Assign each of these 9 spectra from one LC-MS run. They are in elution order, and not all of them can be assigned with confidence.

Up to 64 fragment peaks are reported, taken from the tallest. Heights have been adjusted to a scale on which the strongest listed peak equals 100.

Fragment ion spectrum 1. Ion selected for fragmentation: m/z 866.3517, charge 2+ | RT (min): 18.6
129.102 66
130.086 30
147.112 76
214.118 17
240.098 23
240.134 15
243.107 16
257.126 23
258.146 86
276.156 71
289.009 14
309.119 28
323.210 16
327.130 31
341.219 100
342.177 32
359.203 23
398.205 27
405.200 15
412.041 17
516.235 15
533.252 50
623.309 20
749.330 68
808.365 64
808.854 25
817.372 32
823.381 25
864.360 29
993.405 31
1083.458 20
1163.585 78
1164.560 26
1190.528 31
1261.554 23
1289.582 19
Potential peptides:
1. ETNVS[Phospho]KEDTDQEEK (98%)
Fragment annotation:
| m/z | ion |
|---|---|
| 258.146 | y2-H2O |
| 147.112 | y1 |
| 276.156 | y2 |
| 749.330 | y6 |
| 129.102 | y1-H2O |
| 533.252 | y4 |
| 817.372 | precursor-H3PO4++ |
| 993.405 | y8 |
| 327.130 | b3-H2O |
| 1190.528 | y10-H3PO4 |
| 130.086 | y1-NH3 |
| 864.360 | y7 |
| 1289.582 | y11-H3PO4 |
| 214.118 | internal NV |
| 405.200 | y3 |
| 516.235 | y4-NH3 |

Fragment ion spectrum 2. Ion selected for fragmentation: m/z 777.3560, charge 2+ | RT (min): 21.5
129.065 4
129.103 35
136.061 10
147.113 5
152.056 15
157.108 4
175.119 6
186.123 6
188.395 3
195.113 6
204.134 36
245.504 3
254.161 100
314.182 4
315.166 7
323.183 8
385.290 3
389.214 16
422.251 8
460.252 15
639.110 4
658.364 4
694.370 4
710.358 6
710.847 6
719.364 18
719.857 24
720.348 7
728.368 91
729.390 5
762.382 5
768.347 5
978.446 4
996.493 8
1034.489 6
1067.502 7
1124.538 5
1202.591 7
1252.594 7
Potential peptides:
1. RPS[Phospho]VGSQSSQAGQGK (98%)
Fragment annotation:
| m/z | ion |
|---|---|
| 254.161 | b2 |
| 728.368 | precursor-H3PO4++ |
| 204.134 | y2 |
| 129.103 | y1-H2O |
| 389.214 | y4 |
| 460.252 | y5 |
| 422.251 | b4-H3PO4 |
| 996.493 | b10-H3PO4 |
| 323.183 | b3-H3PO4 |
| 315.166 | y3-NH3 |
| 1252.594 | b13-H3PO4 |
| 186.123 | y2-H2O |
| 1034.489 | y11 |
| 762.382 | y8 |
| 147.113 | y1 |
| 1124.538 | b12-H3PO4 |
| 768.347 | precursor-H2O++ |
| 314.182 | y3-H2O |
| 694.370 | b7-H3PO4 |
| 129.065 | internal AG |

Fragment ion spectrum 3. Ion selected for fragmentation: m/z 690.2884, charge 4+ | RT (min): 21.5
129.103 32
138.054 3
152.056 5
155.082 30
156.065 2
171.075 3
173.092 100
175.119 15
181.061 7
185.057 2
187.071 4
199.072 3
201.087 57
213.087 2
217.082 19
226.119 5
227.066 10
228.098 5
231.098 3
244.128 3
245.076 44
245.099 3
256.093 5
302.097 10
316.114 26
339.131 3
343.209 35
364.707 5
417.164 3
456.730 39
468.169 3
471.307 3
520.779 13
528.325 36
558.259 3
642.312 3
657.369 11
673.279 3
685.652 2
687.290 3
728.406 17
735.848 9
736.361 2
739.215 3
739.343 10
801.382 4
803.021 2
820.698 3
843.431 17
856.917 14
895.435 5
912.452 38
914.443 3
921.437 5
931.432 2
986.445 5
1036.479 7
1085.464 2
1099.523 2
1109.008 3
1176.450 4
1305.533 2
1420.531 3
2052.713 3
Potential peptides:
1. AEDEGSTEEGGKADEDKS[Phospho]DAEGKPAR (99%)
Fragment annotation:
| m/z | ion |
|---|---|
| 173.092 | a2 |
| 201.087 | b2 |
| 245.076 | internal ED |
| 456.730 | y9-H3PO4++ |
| 912.452 | y9-H3PO4 |
| 528.325 | y5 |
| 343.209 | y3 |
| 316.114 | b3 |
| 217.082 | internal ED-CO |
| 843.431 | y8 |
| 728.406 | y7 |
| 175.119 | y1 |
| 856.917 | y17-H3PO4++ |
| 520.779 | y10-H3PO4++ |
| 657.369 | y6 |
| 227.066 | internal ED-H2O |
| 302.097 | internal DEG |
| 735.848 | y14-H3PO4++ |
| 1036.479 | y20-H3PO4++ |
| 921.437 | y18-H3PO4++ |
| 364.707 | y7++ |
| 187.071 | internal EG |
| 244.128 | internal DK |
| 417.164 | internal TEEG |
| 231.098 | internal TE |
| 471.307 | y4 |
| 213.087 | internal TE-H2O |
| 1085.464 | y20++ |

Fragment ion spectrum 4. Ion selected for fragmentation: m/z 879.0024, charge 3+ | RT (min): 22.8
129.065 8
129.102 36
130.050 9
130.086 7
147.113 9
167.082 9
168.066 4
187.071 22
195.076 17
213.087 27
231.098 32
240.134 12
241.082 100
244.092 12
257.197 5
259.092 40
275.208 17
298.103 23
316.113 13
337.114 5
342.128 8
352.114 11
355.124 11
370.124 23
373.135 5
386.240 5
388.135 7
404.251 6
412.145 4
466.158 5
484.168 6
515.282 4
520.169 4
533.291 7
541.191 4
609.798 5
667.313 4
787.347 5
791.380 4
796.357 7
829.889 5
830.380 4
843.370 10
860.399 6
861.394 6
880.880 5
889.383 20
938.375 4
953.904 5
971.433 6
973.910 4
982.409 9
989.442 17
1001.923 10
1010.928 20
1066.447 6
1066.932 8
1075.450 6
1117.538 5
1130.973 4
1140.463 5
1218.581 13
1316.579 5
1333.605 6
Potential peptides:
1. EEEEGGEGEEEDTKES[Phospho]EEEEKK (99%)
Fragment annotation:
| m/z | ion |
|---|---|
| 241.082 | b2-H2O |
| 259.092 | b2 |
| 129.102 | y1-H2O |
| 231.098 | a2 |
| 370.124 | b3-H2O |
| 298.103 | internal EEG-H2O |
| 187.071 | internal EG |
| 889.383 | y15-H3PO4++ |
| 1010.928 | y18-H3PO4++ |
| 275.208 | y2 |
| 989.442 | y8-H3PO4 |
| 316.113 | internal EEG |
| 1218.581 | y10-H3PO4 |
| 244.092 | internal EGG |
| 147.113 | y1 |
| 982.409 | y17-H3PO4++ |
| 533.291 | y4 |
| 796.357 | y13-H3PO4++ |
| 388.135 | b3 |
| 130.086 | y1-NH3 |
| 860.399 | y7-H3PO4 |
| 1333.605 | y11-H3PO4 |
| 1075.450 | y19-H3PO4++ |
| 404.251 | y3 |
| 373.135 | internal EEGG |
| 1117.538 | y9-H3PO4 |
| 257.197 | y2-H2O |
| 386.240 | y3-H2O |
| 609.798 | y10-H3PO4++ |
| 953.904 | y16-H3PO4++ |
| 938.375 | y15++ |
| 515.282 | y4-H2O |
| 791.380 | y6 |
| 667.313 | y11-H3PO4++ |

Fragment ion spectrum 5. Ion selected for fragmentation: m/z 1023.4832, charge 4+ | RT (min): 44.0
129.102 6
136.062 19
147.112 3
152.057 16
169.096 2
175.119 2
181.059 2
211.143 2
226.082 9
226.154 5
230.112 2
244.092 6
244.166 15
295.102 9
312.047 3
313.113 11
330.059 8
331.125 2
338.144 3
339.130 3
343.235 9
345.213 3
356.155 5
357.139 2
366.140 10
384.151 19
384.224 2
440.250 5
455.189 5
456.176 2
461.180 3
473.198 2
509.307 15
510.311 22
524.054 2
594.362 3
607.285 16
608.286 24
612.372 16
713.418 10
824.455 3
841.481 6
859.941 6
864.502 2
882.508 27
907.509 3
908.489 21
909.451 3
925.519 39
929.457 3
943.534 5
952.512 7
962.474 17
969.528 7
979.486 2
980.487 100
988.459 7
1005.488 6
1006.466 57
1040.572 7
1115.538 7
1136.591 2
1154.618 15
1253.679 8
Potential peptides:
1. ENSAAPS[Phospho]PGRPQSAS[Phospho]PAKEEQKSETLVNAQQTPLGTPK (25%)
2. ENSAAPS[Phospho]PGRPQSASPAKEEQKS[Phospho]ETLVNAQQTPLGTPK (20%)
3. ENSAAPSPGRPQSAS[Phospho]PAKEEQKS[Phospho]ETLVNAQQTPLGTPK (15%)
4. ENSAAPS[Phospho]PGRPQSASPAKEEQKSET[Phospho]LVNAQQTPLGTPK (5%)
The peaks do not settle the modification site.
Fragment annotation for the first candidate:
| m/z | ion |
|---|---|
| 384.151 | b4-H2O |
| 612.372 | y6 |
| 1154.618 | y11 |
| 244.166 | y2 |
| 313.113 | b3-H2O |
| 713.418 | y7 |
| 226.082 | b2-H2O |
| 1253.679 | y12 |
| 1040.572 | y10 |
| 969.528 | y9 |
| 952.512 | y9-NH3 |
| 841.481 | y8 |
| 129.102 | y1-H2O |
| 244.092 | b2 |
| 440.250 | internal QTPL |
| 455.189 | b5-H2O |
| 226.154 | y2-H2O |
| 594.362 | y6-H2O |
| 824.455 | y8-NH3 |
| 147.112 | y1 |
| 345.213 | y3 |
| 384.224 | y4-H2O |
| 331.125 | b3 |
| 230.112 | internal SAA |
| 1136.591 | y11-H2O |
| 456.176 | b5-NH3 |
| 473.198 | b5 |

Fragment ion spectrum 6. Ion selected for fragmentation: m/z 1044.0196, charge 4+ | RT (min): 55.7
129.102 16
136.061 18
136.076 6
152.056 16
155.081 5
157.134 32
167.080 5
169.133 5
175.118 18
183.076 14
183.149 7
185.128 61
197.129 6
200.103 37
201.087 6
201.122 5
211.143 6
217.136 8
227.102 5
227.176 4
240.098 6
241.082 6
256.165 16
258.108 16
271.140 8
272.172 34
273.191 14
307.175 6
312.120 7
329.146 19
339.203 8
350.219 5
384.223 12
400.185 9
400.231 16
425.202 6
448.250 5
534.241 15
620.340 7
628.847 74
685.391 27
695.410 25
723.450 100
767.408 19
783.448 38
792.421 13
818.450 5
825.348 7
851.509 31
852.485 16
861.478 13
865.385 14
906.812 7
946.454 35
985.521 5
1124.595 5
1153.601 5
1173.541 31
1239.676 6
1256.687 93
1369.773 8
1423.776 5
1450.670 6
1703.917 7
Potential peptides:
1. LAAQESSEAEDVTVDRGPVAQLSSS[Phospho]PVLPNGHQPLLQPR (60%)
2. LAAQESSEAEDVTVDRGPVAQLSS[Phospho]SPVLPNGHQPLLQPR (10%)
3. LAAQES[Phospho]SEAEDVTVDRGPVAQLSSSPVLPNGHQPLLQPR (5%)
4. LAAQESS[Phospho]EAEDVTVDRGPVAQLSSSPVLPNGHQPLLQPR (5%)
The peaks do not settle the modification site.
Fragment annotation for the first candidate:
| m/z | ion |
|---|---|
| 723.450 | y6 |
| 1256.687 | y11 |
| 628.847 | y11++ |
| 185.128 | b2 |
| 783.448 | y14++ |
| 200.103 | internal AQ |
| 272.172 | y2 |
| 157.134 | a2 |
| 851.509 | y7 |
| 685.391 | y12++ |
| 329.146 | internal AQE |
| 175.118 | y1 |
| 256.165 | b3 |
| 258.108 | internal QE |
| 400.231 | y3 |
| 534.241 | internal PNGHQ |
| 183.076 | internal EA-H2O |
| 861.478 | y16-H3PO4++ |
| 384.223 | b4 |
| 400.185 | internal AAQE |
| 339.203 | internal QPL |
| 1369.773 | y12 |
| 271.140 | internal AAQ |
| 183.149 | internal LP-CO |
| 620.340 | y11-NH3++ |
| 1450.670 | b28-NH3++ |
| 211.143 | internal LP |
| 240.098 | internal QE-H2O |
| 201.087 | internal EA |
| 197.129 | internal PV |
| 201.122 | internal VT |
| 169.133 | internal PV-CO |
| 155.081 | internal GP |
| 227.176 | internal LL |

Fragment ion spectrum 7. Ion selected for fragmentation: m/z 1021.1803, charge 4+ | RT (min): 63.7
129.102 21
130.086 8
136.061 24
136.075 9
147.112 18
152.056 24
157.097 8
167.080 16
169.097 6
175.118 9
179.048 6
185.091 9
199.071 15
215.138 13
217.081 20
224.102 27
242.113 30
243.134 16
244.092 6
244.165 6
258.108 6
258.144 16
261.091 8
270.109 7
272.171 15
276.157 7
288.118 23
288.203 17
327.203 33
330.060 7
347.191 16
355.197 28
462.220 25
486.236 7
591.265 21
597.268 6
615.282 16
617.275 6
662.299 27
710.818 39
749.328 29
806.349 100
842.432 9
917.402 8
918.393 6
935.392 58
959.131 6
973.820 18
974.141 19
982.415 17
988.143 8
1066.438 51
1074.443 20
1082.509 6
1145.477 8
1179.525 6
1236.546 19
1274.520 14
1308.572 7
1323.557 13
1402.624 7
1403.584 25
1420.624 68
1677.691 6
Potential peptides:
1. LEDQMQEDREEGS[Phospho]FTEGLSEASLPSGLMEGSAEDAEK (45%)
2. LEDQMQEDREEGSFTEGLS[Phospho]EASLPSGLMEGSAEDAEK (25%)
3. LEDQMQEDREEGSFT[Phospho]EGLSEASLPSGLMEGSAEDAEK (20%)
4. LEDQMQEDREEGSFTEGLSEAS[Phospho]LPSGLMEGSAEDAEK (10%)
The peaks do not settle the modification site.
Fragment annotation for the first candidate:
| m/z | ion |
|---|---|
| 806.349 | y8 |
| 1420.624 | y14 |
| 935.392 | y9 |
| 1066.438 | y10 |
| 710.818 | y14++ |
| 242.113 | internal PSG |
| 749.328 | y7 |
| 355.197 | internal LPSG |
| 662.299 | y6 |
| 224.102 | internal PSG-H2O |
| 462.220 | y4 |
| 1403.584 | b11 |
| 288.118 | internal TEG |
| 129.102 | y1-H2O |
| 591.265 | y5 |
| 217.081 | internal SE |
| 1236.546 | y12 |
| 147.112 | y1 |
| 982.415 | b17-H3PO4++ |
| 243.134 | b2 |
| 347.191 | y3 |
| 167.080 | internal PS-H2O |
| 615.282 | internal PSGLME |
| 258.144 | y2-H2O |
| 199.071 | internal SE-H2O |
| 1274.520 | b10 |
| 215.138 | a2 |
| 1323.557 | y13 |
| 185.091 | internal PS |
| 130.086 | y1-NH3 |
| 1145.477 | b9 |
| 261.091 | internal ME |
| 157.097 | internal PS-CO |
| 917.402 | y9-H2O |
| 270.109 | internal TEG-H2O |
| 486.236 | internal PSGLM |
| 1402.624 | y14-H2O |
| 276.157 | y2 |
| 1179.525 | y11 |
| 258.108 | internal QE |
| 244.092 | internal DQ |

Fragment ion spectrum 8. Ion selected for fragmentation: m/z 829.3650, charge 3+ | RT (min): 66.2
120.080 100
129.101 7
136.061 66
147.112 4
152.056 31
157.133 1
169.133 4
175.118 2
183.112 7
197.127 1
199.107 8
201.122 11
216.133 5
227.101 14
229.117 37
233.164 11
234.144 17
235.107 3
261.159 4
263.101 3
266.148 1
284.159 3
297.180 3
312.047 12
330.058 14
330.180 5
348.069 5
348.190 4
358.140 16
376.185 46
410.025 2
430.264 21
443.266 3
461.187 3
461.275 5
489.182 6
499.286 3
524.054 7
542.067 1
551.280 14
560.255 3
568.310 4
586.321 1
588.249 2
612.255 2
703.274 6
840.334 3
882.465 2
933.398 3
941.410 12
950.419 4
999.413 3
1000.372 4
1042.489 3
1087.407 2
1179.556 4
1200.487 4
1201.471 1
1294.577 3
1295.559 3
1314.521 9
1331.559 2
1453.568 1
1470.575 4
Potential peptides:
1. LDFLPEMMVDHC[Carbamidomethyl]SLNSS[Phospho]PVSK (70%)
2. LDFLPEMMVDHC[Carbamidomethyl]SLNS[Phospho]SPVSK (10%)
3. LDFLPEMMVDHC[Carbamidomethyl]S[Phospho]LNSSPVSK (10%)
The peaks do not settle the modification site.
Fragment annotation for the first candidate:
| m/z | ion |
|---|---|
| 120.080 | immonium F |
| 376.185 | b3 |
| 229.117 | b2 |
| 430.264 | y4 |
| 234.144 | y2 |
| 358.140 | internal PEM |
| 227.101 | internal PE |
| 233.164 | internal FL-CO |
| 201.122 | a2 |
| 199.107 | internal PE-CO |
| 129.101 | y1-H2O |
| 489.182 | internal PEMM |
| 703.274 | internal PEMMVD |
| 216.133 | y2-H2O |
| 568.310 | b5-H2O |
| 348.190 | a3 |
| 169.133 | internal PV-CO |
| 261.159 | internal FL |
| 147.112 | y1 |
| 950.419 | y17-H3PO4++ |
| 263.101 | internal DF |
| 999.413 | y17++ |
| 499.286 | y5-H3PO4 |
| 284.159 | internal PVS |
| 235.107 | internal DF-CO |
| 588.249 | internal PEMMV |
| 266.148 | internal PVS-H2O |
| 586.321 | b5 |
| 197.127 | internal PV |

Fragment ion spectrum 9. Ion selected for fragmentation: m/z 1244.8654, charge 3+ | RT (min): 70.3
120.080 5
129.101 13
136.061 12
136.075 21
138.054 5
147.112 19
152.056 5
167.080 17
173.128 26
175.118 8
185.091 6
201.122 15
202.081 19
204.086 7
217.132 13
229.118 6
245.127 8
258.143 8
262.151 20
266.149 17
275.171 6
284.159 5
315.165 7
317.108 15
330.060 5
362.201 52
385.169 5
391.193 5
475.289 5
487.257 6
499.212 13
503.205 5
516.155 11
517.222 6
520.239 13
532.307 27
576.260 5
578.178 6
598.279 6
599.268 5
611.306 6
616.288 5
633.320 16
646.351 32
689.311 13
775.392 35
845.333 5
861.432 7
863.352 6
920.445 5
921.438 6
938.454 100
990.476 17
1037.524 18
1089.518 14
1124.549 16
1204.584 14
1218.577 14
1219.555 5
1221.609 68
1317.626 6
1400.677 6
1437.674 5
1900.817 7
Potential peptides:
1. SLNSDVSC[Carbamidomethyl]PFLESDLAYS[Phospho]DDDTPSVYENGLSQK (55%)
2. SLNSDVSC[Carbamidomethyl]PFLES[Phospho]DLAYSDDDTPSVYENGLSQK (40%)
The peaks do not settle the modification site.
Fragment annotation for the first candidate:
| m/z | ion |
|---|---|
| 938.454 | y8 |
| 1221.609 | y11 |
| 362.201 | y3 |
| 775.392 | y7 |
| 646.351 | y6 |
| 532.307 | y5 |
| 173.128 | a2 |
| 136.075 | immonium Y |
| 202.081 | internal NS |
| 147.112 | y1 |
| 1037.524 | y9 |
| 266.149 | internal PSV-H2O |
| 167.080 | internal PS-H2O |
| 1124.549 | y10 |
| 317.108 | internal NSD |
| 201.122 | b2 |
| 1204.584 | y11-NH3 |
| 217.132 | internal PF-CO |
| 129.101 | y1-H2O |
| 499.212 | b5-H2O |
| 689.311 | internal PFLESD |
| 245.127 | internal PF |
| 258.143 | y2-NH3 |
| 315.165 | b3 |
| 275.171 | y2 |
| 598.279 | b6-H2O |
| 185.091 | internal PS |
| 517.222 | b5 |
| 611.306 | y11++ |
| 921.438 | y8-NH3 |
| 229.118 | internal DL |
| 863.352 | b8 |
| 475.289 | y4 |
| 599.268 | b6-NH3 |
| 616.288 | b6 |
| 576.260 | internal PSVYE |
| 845.333 | b8-H2O |
| 284.159 | internal PSV |
| 120.080 | immonium F |
| 1437.674 | y13 |
| 385.169 | b4-NH3 |
| 920.445 | y8-H2O |

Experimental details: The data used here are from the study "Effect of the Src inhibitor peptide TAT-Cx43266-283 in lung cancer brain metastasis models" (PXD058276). Taxonomy: Mus musculus. The sample: extract: phosphopeptides (titanium dioxide enrichment). Enzyme: trypsin. The experiment used Q Exactive as its mass spectrometer.